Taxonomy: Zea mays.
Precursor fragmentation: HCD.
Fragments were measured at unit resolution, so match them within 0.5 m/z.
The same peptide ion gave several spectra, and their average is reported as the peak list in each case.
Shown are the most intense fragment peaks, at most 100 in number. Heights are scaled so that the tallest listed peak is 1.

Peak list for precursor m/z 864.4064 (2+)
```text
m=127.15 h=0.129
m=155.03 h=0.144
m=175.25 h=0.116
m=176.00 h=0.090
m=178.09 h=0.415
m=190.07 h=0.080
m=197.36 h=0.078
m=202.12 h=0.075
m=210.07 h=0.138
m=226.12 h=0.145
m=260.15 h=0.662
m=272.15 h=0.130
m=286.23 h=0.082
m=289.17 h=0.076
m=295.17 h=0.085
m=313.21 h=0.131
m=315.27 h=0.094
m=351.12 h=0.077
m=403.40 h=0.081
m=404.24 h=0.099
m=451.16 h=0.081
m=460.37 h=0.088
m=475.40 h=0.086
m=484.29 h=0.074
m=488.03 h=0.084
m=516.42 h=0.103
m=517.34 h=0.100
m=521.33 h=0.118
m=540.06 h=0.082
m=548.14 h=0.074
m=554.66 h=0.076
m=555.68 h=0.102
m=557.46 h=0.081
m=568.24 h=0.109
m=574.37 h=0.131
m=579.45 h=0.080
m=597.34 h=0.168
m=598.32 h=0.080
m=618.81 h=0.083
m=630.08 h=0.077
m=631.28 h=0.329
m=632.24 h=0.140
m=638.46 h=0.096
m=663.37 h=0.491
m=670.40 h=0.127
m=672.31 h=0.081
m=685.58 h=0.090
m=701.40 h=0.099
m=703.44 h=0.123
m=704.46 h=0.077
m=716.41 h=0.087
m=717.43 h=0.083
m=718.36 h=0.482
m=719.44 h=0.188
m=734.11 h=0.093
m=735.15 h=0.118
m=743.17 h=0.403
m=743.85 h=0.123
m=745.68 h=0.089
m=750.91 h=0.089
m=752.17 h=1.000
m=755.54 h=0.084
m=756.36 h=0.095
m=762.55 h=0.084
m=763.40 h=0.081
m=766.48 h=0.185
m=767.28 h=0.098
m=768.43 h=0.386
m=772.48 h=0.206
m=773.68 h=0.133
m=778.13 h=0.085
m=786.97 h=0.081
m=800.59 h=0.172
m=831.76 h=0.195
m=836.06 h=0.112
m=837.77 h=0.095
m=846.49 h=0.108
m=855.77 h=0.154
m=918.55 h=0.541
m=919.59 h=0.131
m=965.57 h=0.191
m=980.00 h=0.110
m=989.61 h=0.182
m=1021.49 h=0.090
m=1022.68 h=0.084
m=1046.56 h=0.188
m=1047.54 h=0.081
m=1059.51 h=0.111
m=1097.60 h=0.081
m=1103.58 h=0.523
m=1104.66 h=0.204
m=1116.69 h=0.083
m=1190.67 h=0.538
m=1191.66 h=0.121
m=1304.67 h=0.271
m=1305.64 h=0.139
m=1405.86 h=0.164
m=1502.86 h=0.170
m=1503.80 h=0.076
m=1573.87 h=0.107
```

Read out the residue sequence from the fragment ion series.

With m/z 864.4064 and charge 2+, the precursor has a neutral mass of 1726.798 Da.

y ladder, starting at 19.018 for water plus a proton, read from the C-terminus:
y1 175.25: +156.23 = R
y2 289.17: +113.92 = N
y3 403.40: +114.23 = N
y4 460.37: +56.97 = G
y5 574.37: +114.00 = N
y6 631.28: +56.91 = G
y7 718.36: +87.08 = S
y9 918.55: +200.19 = a mass that would fit A + E, or C + P, or L/I + S, or T + V
y10 989.61: +71.06 = A
y11 1046.56: +56.95 = G
y12 1103.58: +57.02 = G
y13 1190.67: +87.09 = S
y14 1304.67: +114.00 = N
y15 1405.86: +101.19 = T
y16 1502.86: +97.00 = P
y17 1573.87: +71.01 = A
The gap from the last y ion to the whole peptide (MH+) is 153.94, which corresponds to a mass that would fit G + P

In the b series, reading runs from the N-terminus and begins at a proton (1.007):
b2 155.03: +154.02 = a mass that would fit G + P
b3 226.12: +71.09 = A
b(n) 1097.60: +871.48 = an unread stretch

So far the sequence reads {154.02}APTNSGGA{200.19}SGNGNNR, with masses in place of the unread parts.

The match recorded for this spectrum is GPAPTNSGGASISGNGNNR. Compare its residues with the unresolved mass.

GP accounts for the 154.02 gap (calc. 154.074).
SI accounts for the 200.19 gap (calc. 200.116).
The peptide's calculated mass is 1726.798 Da.

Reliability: firm, 99%
Labelled peaks:
- 175.25: y1
- 289.17: y2
- 403.40: y3
- 460.37: y4
- 574.37: y5
- 631.28: y6
- 718.36: y7
- 918.55: y9
- 989.61: y10
- 1046.56: y11
- 1103.58: y12
- 1190.67: y13
- 1304.67: y14
- 1405.86: y15
- 703.44: y15++
- 1502.86: y16
- 752.17: y16++
- 1573.87: y17
- 836.06: y18++
- 155.03: b2
- 226.12: b3
- 1097.60: b13
- 701.40: y7-NH3
- 743.17: y16-H2O++
- 521.33: b6-NH3
- 127.15: a2
- 597.34: a7
- 855.77: precursor-H2O++
- 632.24: y6 M+1
- 719.44: y7 M+1
- 919.59: y9 M+1
- 1047.54: y11 M+1
- 1104.66: y12 M+1
- 1191.66: y13 M+1
- 1305.64: y14 M+1
- 1503.80: y16 M+1